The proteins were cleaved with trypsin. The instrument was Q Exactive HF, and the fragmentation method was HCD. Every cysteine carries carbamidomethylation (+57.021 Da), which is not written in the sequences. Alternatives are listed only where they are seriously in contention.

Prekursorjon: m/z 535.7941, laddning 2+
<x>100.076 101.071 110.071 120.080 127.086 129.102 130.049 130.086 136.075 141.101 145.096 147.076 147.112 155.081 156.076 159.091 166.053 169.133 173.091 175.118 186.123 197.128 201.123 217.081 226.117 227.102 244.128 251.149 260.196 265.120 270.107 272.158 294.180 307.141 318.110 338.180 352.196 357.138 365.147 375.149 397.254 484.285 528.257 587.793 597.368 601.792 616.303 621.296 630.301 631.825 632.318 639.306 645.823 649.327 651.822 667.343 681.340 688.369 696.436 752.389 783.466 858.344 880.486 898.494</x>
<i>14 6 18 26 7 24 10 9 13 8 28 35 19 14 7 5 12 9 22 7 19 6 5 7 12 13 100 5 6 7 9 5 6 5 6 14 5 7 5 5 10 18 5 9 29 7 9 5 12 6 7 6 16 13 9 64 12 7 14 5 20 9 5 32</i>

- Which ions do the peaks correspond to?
  y1: 147.112
y2: 260.196
y3: 397.254
y4: 484.285
y5: 597.368
y6: 696.436
y7: 783.466
y8: 898.494
b2: 173.091
b4: 375.149
y1-H2O: 129.102
y1-NH3: 130.086
y8-H2O: 880.486
b2-H2O: 155.081
b3-H2O: 270.107
b4-H2O: 357.138
a2: 145.096
internal LSH: 338.180
immonium H: 110.071

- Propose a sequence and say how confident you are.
  #1 ATDSVLSHIK	99%

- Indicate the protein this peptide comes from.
  MICOS complex subunit MIC60 (LOC116307369, A0A6P8J1K4, Actinia tenebrosa), residues 334 to 343.